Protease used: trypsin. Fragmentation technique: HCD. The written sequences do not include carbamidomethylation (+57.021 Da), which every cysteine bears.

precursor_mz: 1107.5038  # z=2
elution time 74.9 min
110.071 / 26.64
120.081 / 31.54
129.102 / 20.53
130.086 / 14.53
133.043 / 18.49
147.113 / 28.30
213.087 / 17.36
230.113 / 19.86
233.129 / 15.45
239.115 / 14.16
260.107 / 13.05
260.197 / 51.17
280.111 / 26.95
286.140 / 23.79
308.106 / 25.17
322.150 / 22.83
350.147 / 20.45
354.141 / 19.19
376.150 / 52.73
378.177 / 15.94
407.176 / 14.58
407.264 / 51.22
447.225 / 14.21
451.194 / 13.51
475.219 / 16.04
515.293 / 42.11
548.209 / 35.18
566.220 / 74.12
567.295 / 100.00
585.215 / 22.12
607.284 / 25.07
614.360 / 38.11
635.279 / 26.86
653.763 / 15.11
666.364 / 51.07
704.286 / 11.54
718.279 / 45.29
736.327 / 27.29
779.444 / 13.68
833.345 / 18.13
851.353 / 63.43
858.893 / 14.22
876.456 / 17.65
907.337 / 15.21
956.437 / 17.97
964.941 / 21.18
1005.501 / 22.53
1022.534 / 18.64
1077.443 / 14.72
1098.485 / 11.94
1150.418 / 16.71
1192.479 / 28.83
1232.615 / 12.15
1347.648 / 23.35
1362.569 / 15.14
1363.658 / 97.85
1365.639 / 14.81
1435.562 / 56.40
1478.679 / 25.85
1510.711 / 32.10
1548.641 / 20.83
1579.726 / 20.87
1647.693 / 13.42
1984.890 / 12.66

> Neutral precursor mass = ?
With 1.00728 as the proton mass, (m/z − 1.00728) × 2 = 2212.993 Da.

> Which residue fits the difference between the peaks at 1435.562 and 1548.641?
Taking the difference yields 113.079, in agreement with leucine or isoleucine (L/I), residue mass 113.084.

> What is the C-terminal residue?
Lysine, i.e. K.

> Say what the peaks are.
y1 +K at 147.11; y2 +L at 260.20; y3 +F at 407.26; y4 +C at 567.30; y5 +V at 666.36; y6 +I at 779.44; y8 +NE at 1022.53; y11 +PED at 1363.66; y12 +D at 1478.68; y13 +T at 1579.73; y14^2 +H at 858.89; y16^2 +PD at 964.94; b3 +N(+0.98)GL at 286.14; b6 +PDH at 635.28; b7 +T at 736.33; b8 +D at 851.35; b10 +PE at 1077.44; b11 +D at 1192.48; b12^2 +N at 653.76; b13 +E at 1435.56; b13^2 at 718.28; b14 +I at 1548.64; y1-H2O at 129.10; y1-NH3 at 130.09; y8-NH3 at 1005.50; b8-H2O at 833.35; a6 at 607.28; PD internal at 213.09; HT internal at 239.12; VC internal at 260.11; CF-CO internal at 280.11; CF internal at 308.11; PDH internal at 350.15; DHT internal at 354.14; VCF internal at 407.18; PDHT internal at 451.19; PDHTD internal at 566.22; PEDNE internal at 585.22; immonium H at 110.07; immonium F at 120.08; immonium C(cam) at 133.04

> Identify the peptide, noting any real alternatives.
N(+0.98)GLPDHTDPEDNEIVCFLK (confidence 0.99)